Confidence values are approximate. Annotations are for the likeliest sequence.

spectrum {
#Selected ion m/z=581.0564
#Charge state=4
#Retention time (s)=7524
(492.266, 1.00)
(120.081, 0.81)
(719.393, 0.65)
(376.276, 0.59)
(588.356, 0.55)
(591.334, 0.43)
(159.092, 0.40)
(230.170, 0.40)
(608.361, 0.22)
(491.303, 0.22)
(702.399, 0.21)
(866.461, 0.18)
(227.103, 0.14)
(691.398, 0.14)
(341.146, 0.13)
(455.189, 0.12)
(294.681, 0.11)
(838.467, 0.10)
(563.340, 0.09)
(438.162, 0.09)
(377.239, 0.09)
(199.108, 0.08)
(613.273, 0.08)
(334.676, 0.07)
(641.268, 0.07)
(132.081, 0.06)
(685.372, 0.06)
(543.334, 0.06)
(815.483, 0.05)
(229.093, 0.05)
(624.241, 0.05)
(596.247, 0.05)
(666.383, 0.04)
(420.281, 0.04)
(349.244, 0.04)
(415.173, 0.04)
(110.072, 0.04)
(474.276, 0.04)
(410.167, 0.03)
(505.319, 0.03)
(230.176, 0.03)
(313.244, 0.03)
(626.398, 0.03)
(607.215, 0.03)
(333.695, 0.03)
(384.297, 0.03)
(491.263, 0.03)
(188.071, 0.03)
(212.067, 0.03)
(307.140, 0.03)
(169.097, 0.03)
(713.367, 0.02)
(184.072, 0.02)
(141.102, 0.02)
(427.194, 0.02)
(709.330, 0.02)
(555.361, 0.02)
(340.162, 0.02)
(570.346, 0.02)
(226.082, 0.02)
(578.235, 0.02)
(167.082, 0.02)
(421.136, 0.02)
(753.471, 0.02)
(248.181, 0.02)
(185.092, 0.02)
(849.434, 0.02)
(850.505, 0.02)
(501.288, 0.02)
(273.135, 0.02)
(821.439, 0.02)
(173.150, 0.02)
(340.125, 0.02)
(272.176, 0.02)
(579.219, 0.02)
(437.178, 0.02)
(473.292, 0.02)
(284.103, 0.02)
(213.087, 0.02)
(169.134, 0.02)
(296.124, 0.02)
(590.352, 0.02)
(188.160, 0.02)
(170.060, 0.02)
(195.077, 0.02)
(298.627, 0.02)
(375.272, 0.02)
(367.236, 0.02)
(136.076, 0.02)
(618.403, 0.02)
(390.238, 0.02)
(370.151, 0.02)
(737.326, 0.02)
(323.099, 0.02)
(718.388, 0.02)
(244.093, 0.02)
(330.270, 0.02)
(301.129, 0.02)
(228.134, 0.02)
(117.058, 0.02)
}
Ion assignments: 120.08 F immonium | 159.09 W immonium | 185.09 internal PD-CO | 199.11 internal PE-CO | 213.09 internal PD | 226.08 internal EN-H2O | 227.10 internal PE | 228.13 internal VQ | 229.09 internal NN | 230.17 whole tag | 244.09 internal EN | 273.14 internal NW-CO | 294.68 y(3)^2 | 301.13 internal NW | 341.15 internal PEN | 349.24 a(1) | 376.28 y(1) | 377.24 b(1) | 415.17 internal NNW | 455.19 internal PENN | 473.29 y(2)-H2O | 474.28 y(2)-NH3 | 491.30 y(2) | 492.27 b(2) | 501.29 y(6)^2 | 563.34 a(3) | 570.35 y(3)-H2O | 588.36 y(3) | 591.33 b(3) | 641.27 internal PENNW | 685.37 y(4)-NH3 | 691.40 a(4) | 702.40 y(4) | 719.39 b(4) | 815.48 y(5) | 838.47 a(5) | 849.43 b(5)-NH3 | 866.46 b(5)
Best match: (+229.16)-FDVQFPENNWINPDK(+229.16) (prob. 99%)
Modifications: a TMT 6/10/11-plex tag on the N-terminus and a TMT 6/10/11-plex tag on K15 | Elemental formula: C102[13C]8H159N23[15N]2O30 | Calculated monoisotopic mass: 2320.1894 Da | Mass error: +3.1 ppm | Intensity explained: 79% | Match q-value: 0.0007 | Organism: Homo sapiens

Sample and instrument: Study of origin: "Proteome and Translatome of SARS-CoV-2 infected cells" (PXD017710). The sample analysed here came from Homo sapiens. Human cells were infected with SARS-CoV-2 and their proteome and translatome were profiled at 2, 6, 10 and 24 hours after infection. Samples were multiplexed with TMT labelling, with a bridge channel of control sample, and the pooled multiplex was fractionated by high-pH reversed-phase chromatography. Recorded for this sample: run type: fraction series; material: cells; fraction: 5. Proteolytic enzyme: trypsin. Acquisition details: instrument Q Exactive HF, fragmentation HCD.